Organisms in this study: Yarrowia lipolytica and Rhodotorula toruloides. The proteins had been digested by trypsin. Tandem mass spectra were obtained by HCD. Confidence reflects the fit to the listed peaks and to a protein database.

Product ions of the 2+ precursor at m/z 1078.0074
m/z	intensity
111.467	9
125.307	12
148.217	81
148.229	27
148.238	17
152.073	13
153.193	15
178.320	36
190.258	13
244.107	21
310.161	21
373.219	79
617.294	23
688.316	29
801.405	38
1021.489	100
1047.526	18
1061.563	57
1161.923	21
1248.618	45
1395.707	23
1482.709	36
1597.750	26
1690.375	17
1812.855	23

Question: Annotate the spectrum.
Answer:
373.219 → y3 +PTR
617.294 → y5 +ED
688.316 → y6 +A
801.405 → y7 +L
1021.489 → y9 +GY
1248.618 → y11 +NL
1395.707 → y12 +F
1482.709 → y13 +S
1597.750 → y14 +D
1812.855 → y16 +SQ
244.107 → b2 +WG

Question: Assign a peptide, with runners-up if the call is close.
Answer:
  WGVSQDSFNLGYLAEDPTR 0.99